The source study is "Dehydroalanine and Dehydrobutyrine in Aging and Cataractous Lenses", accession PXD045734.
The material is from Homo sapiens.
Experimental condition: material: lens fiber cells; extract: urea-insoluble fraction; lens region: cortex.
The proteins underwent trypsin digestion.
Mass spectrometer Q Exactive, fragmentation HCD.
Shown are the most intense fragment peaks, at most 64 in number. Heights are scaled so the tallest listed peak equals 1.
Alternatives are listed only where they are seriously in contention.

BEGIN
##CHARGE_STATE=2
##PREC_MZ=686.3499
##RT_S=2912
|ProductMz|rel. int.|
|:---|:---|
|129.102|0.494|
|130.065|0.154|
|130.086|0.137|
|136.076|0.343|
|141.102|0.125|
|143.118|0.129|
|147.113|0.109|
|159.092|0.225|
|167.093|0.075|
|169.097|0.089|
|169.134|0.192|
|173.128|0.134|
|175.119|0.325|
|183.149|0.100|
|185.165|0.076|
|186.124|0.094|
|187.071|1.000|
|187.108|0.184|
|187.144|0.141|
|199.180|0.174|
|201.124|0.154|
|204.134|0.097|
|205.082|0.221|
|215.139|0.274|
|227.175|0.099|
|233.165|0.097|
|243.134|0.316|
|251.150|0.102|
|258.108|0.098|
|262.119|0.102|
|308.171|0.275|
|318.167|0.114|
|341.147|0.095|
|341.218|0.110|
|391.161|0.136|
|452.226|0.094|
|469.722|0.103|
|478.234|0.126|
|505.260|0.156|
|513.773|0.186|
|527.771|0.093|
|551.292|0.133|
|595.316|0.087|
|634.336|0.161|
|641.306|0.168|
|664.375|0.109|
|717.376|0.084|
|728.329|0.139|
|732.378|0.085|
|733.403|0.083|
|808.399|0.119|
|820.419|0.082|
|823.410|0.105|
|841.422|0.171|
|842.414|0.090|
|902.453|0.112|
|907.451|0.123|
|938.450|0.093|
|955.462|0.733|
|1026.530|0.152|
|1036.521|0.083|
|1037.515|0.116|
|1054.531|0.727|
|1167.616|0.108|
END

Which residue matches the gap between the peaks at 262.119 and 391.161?
The step is 129.042; glutamate (E) has residue mass 129.043 and matches it.

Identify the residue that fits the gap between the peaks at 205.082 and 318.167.
Observed difference: 113.085. Matching residue: leucine or isoleucine (L/I). Residue mass: 113.084.

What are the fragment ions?
y(2)+ = 205.082, y(3)+ = 318.167, b(2)+ = 262.119, b(3)+ = 391.161, b(5)+ = 641.306, b(6)+ = 728.329, b(7)+ = 841.422, b(8)+ = 955.462, b(8)++ = 478.234, b(9)+ = 1054.531, b(9)++ = 527.771, b(10)+ = 1167.616, y(2)-H2O+ = 187.071, b(7)-H2O+ = 823.410, b(8)-NH3++ = 469.722, b(9)-H2O+ = 1036.521, b(9)-NH3+ = 1037.515, a(9)+ = 1026.530, int(HSLN) = 452.226

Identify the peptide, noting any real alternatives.
FNEIHSLNVLEG
Match probability: 0.99

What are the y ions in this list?
y2 and y3.

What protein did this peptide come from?
Gamma-crystallin D (CRYGD, P07320), residues 118 to 129.